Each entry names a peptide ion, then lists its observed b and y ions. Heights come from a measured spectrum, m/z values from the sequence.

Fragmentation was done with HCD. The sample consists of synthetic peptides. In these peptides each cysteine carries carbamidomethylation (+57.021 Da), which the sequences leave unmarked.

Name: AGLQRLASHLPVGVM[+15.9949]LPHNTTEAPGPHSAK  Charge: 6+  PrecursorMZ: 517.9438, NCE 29
129.066 / 11.57 b2; 147.113 / 13.38 y1; 242.150 / 5.28 b3; 270.150 / 10.93 y5^2; 298.661 / 2.59 y6^2;
305.182 / 6.60 y3; 312.179 / 2.66 b9^3; 347.188 / 100.00 y7^2; 349.873 / 7.12 b10^3; 382.706 / 17.46 y8^2;
442.241 / 4.90 y4; 447.227 / 2.77 y9^2; 467.764 / 54.74 b9^2; 481.904 / 3.63 y14^3; 516.289 / 7.00 b15^3;
524.307 / 43.29 b10^2; 526.310 / 3.07 b5; 539.294 / 19.32 y5; 548.275 / 4.90 y11^2; 568.611 / 7.82 y16^3;
572.833 / 6.64 b11^2; 586.335 / 5.14 b17^3; 596.315 / 39.01 y6; 605.297 / 6.79 y12^2; 620.640 / 10.55 y18^3;
622.367 / 4.23 b12^2; 639.394 / 3.19 b6; 650.878 / 24.79 b13^2; 653.663 / 7.42 y19^3; 673.826 / 6.65 y13^2;
686.014 / 66.36 y20^3; 693.368 / 66.16 y7; 700.412 / 10.34 b14^2; 722.352 / 19.36 y14^2; 723.709 / 5.63 y21^3;
737.400 / 7.57 b21^3; 764.405 / 12.18 y8; 773.930 / 6.47 b15^2; 778.894 / 6.04 y15^2; 780.414 / 13.61 b22^3;
797.463 / 14.78 b8; 852.412 / 10.10 y16^2; 893.448 / 5.10 y9; 930.457 / 20.52 y18^2; 934.522 / 5.01 b9;
1047.606 / 4.12 b10; 1209.586 / 2.94 y12

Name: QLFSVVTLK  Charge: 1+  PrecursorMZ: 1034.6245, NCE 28
147.113 / 13.17 y1; 242.150 / 33.47 b2; 260.197 / 13.55 y2; 361.245 / 80.71 y3; 389.218 / 38.09 b3;
460.313 / 100.00 y4; 476.250 / 43.53 b4; 559.381 / 30.25 y5; 575.319 / 67.43 b5; 646.413 / 74.46 y6;
674.387 / 56.35 b6; 775.435 / 45.26 b7; 793.482 / 51.12 y7; 888.519 / 22.72 b8

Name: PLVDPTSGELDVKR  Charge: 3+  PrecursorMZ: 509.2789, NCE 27
175.119 / 4.44 y1; 201.645 / 3.65 y3^2; 211.144 / 38.06 b2; 259.158 / 1.75 y4^2; 303.214 / 2.27 y2;
310.213 / 8.96 b3; 315.700 / 10.98 y5^2; 380.222 / 2.15 y6^2; 402.282 / 5.96 y3; 408.732 / 5.87 y7^2;
425.239 / 21.73 b4; 452.248 / 8.97 y8^2; 502.772 / 2.18 y9^2; 517.309 / 18.21 y4; 522.292 / 2.18 b5;
551.299 / 100.00 y10^2; 608.812 / 49.44 y11^2; 623.340 / 4.66 b6; 630.393 / 12.77 y5; 658.346 / 68.16 y12^2;
710.372 / 2.42 b7; 714.888 / 23.63 y13^2; 759.436 / 6.52 y6; 767.393 / 4.30 b8; 816.457 / 11.26 y7;
896.436 / 7.29 b9; 903.489 / 13.67 y8; 1004.537 / 2.19 y9; 1101.590 / 4.51 y10; 1124.547 / 1.43 b11;
1216.617 / 1.10 y11

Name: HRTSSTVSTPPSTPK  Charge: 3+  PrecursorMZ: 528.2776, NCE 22
147.113 / 1.90 y1; 244.166 / 4.89 y2; 313.679 / 45.19 y6^2; 335.667 / 16.86 b6^2; 364.203 / 11.09 y7^2;
385.201 / 58.64 b7^2; 407.719 / 6.84 y8^2; 428.717 / 41.33 b8^2; 479.241 / 46.04 b9^2; 527.767 / 84.86 b10^2;
529.298 / 12.79 y5; 626.351 / 100.00 y6; 670.327 / 20.42 b6; 670.334 / 20.42 b13^2; 727.398 / 18.01 y7;
769.395 / 20.40 b7; 814.430 / 44.38 y8; 856.427 / 5.41 b8; 913.499 / 2.52 y9; 957.475 / 10.46 b9

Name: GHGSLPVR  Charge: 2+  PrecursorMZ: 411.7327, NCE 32
175.119 / 19.17 y1; 195.088 / 58.64 b2; 371.240 / 11.97 y3; 383.222 / 19.65 y7^2; 484.324 / 7.39 y4;
571.356 / 8.62 y5; 628.378 / 100.00 y6

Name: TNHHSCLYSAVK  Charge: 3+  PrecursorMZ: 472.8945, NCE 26
147.113 / 80.42 y1; 216.098 / 22.27 b2; 245.611 / 10.52 b4^2; 246.181 / 22.29 y2; 284.160 / 6.70 y5^2;
289.128 / 14.44 b5^2; 317.218 / 13.87 y3; 340.703 / 1.98 y6^2; 353.157 / 12.99 b3; 369.143 / 42.90 b6^2;
404.250 / 57.96 y4; 420.718 / 2.78 y7^2; 425.685 / 41.41 b7^2; 464.234 / 12.92 y8^2; 490.216 / 22.95 b4;
507.217 / 36.18 b8^2; 532.763 / 30.69 y9^2; 550.733 / 41.46 b9^2; 567.314 / 100.00 y5; 577.248 / 65.62 b5;
586.251 / 34.55 b10^2; 601.293 / 96.39 y10^2; 635.785 / 6.10 b11^2; 658.314 / 34.84 y11^2; 680.398 / 54.74 y6;
737.278 / 18.86 b6; 840.428 / 15.70 y7; 850.362 / 22.39 b7; 927.460 / 24.40 y8; 1013.426 / 2.96 b8;
1064.519 / 11.69 y9; 1100.458 / 2.15 b9; 1171.495 / 6.89 b10

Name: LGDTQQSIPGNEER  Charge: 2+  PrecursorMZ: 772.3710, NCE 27
171.113 / 0.46 b2; 175.119 / 1.90 y1; 286.140 / 1.90 b3; 304.162 / 2.37 y2; 387.187 / 2.82 b4;
433.204 / 1.45 y3; 515.246 / 4.00 b5; 515.252 / 4.00 y9^2; 547.247 / 0.76 y4; 579.281 / 0.74 y10^2;
604.269 / 2.96 y5; 629.805 / 0.48 y11^2; 643.305 / 4.65 b6; 701.321 / 100.00 y6; 730.337 / 4.19 b7;
814.405 / 8.36 y7; 843.421 / 8.07 b8; 901.437 / 18.07 y8; 940.473 / 0.27 b9; 1029.496 / 11.81 y9;
1157.555 / 3.05 y10; 1240.580 / 0.27 b12; 1258.602 / 0.81 y11; 1430.651 / 0.26 y13

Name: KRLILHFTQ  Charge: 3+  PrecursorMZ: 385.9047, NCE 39
147.076 / 59.38 y1; 248.124 / 2.99 y2; 285.203 / 9.96 b2; 381.261 / 100.00 b6^2; 398.287 / 8.69 b3;
454.795 / 7.42 b7^2; 505.319 / 3.48 b8^2; 511.371 / 16.55 b4; 624.456 / 34.47 b5; 761.514 / 20.44 b6

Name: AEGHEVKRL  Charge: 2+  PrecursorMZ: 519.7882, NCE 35
132.102 / 86.82 y1; 201.087 / 17.58 b2; 288.203 / 16.38 y2; 391.238 / 67.63 y6^2; 395.167 / 12.74 b4;
416.298 / 14.90 y3; 419.748 / 100.00 y7^2; 484.270 / 31.05 y8^2; 515.366 / 49.63 y4; 524.210 / 18.27 b5;
644.409 / 76.27 y5; 838.489 / 64.94 y7

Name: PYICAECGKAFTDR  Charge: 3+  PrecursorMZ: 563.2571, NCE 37
175.119 / 68.16 y1; 261.123 / 84.23 b2; 290.146 / 7.71 y2; 369.201 / 3.46 y6^2; 374.207 / 8.60 b3;
391.194 / 22.35 y3; 397.711 / 2.76 y7^2; 477.727 / 24.21 y8^2; 534.238 / 8.30 b4; 538.262 / 47.80 y4;
542.248 / 10.73 y9^2; 577.767 / 25.49 y10^2; 605.275 / 5.30 b5; 609.299 / 100.00 y5; 657.782 / 80.47 y11^2;
714.324 / 23.74 y12^2; 734.318 / 3.08 b6; 737.394 / 19.68 y6; 794.416 / 62.89 y7; 795.856 / 5.93 y13^2;
954.446 / 66.31 y8; 1083.489 / 46.19 y9; 1154.526 / 50.83 y10; 1314.557 / 32.91 y11